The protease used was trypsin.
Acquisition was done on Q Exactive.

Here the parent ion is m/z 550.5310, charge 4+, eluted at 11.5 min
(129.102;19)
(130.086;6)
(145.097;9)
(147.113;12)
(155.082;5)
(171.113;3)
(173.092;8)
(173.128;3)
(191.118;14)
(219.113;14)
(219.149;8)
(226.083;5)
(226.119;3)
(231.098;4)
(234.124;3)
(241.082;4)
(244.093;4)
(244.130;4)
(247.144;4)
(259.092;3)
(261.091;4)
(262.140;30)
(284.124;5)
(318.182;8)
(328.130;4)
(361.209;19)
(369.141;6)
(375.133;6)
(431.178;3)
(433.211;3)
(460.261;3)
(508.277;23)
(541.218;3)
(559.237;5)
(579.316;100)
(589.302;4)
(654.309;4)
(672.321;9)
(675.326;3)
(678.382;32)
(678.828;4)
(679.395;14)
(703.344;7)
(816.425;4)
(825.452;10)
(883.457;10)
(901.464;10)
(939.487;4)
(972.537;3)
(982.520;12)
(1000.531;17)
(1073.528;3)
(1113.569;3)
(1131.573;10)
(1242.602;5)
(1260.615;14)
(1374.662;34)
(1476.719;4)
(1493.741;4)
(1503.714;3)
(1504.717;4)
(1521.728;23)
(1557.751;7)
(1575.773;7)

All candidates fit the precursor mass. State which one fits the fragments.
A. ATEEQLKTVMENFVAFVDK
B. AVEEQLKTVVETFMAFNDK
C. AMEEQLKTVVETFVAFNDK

A, sequence ATEEQLKTVMENFVAFVDK. The b and y ions that match come to 18 for A, 3 for B and 2 for C.

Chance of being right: 99%
Explained peaks: y1-H2O 129.102, y1-NH3 130.086, a2 145.097, y1 147.113, b2-H2O 155.082, internal VA 171.113, b2 173.092, internal AF-CO 191.118, internal AF 219.113, internal FV-CO 219.149, internal EN-H2O 226.083, internal TE 231.098, internal EE-H2O 241.082, internal EN 244.093, y2-H2O 244.130, internal FV 247.144, internal EE 259.092, internal ME 261.091, y2 262.140, b3-H2O 284.124, internal FVA 318.182, y3 361.209, internal MEN 375.133, b4 431.178, internal AFVD 433.211, internal KTVM 460.261, y4 508.277, b5 559.237, y5 579.316, b6-H2O 654.309, b6 672.321, y6 678.382, b12-H2O 2+ 678.828, y7 825.452, b8-H2O 883.457, b8 901.464, y8 939.487, a9 972.537, b9-H2O 982.520, b9 1000.531, b10-H2O 1113.569, b10 1131.573, b11-H2O 1242.602, b11 1260.615, b12 1374.662, a13 1493.741, b13-H2O 1503.714, b13-H2O isotope 1504.717, b13 1521.728